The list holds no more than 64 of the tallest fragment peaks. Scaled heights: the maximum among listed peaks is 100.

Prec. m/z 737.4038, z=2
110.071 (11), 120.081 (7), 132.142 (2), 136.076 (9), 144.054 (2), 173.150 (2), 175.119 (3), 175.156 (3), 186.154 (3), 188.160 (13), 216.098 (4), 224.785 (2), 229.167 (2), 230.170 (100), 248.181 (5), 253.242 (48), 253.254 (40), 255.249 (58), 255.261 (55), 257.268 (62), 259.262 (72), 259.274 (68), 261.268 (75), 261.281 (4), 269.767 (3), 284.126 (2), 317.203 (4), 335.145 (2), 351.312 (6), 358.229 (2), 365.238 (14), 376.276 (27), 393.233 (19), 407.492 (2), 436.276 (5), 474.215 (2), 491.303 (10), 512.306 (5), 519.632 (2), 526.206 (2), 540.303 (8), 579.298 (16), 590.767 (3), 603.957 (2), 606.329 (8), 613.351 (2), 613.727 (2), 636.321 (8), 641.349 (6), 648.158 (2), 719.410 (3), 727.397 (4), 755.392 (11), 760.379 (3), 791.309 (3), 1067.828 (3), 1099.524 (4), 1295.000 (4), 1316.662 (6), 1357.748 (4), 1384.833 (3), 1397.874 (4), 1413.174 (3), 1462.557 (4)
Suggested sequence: [+229.1629]-YFTNIDDK[+229.1629]
Posterior probability: 0.90
Elemental formula: C62[13C]8H106N12[15N]2O20; Calculated mass: 1472.7917 Da; Species: Mytilus galloprovincialis; Residues the ladder does not order: none
Fragment annotation: y1 at 376.28, y2 at 491.30, y3 at 606.33, y4 at 719.41, b1 at 393.23, b2 at 540.30, b3 at 641.35, b4 at 755.39, a1 at 365.24, a2 at 512.31, a3 at 613.35, a4 at 727.40, F immonium at 120.08, Y immonium at 136.08, cleaved tag at 230.17

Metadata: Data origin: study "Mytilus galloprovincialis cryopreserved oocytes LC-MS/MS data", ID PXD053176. Organism of origin: Mytilus galloprovincialis. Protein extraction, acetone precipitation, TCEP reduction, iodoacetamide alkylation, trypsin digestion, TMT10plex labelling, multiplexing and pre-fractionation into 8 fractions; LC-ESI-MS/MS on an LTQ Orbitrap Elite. Recorded for this sample: material: oocytes; multiplexed conditions: seawater control, DMSO 1.5 M, ethylene glycol 1.5 M, each cryoprotectant with flash freezing or monitored slow freezing; fraction: 4. Digested with trypsin. These spectra were measured on LTQ Orbitrap Elite.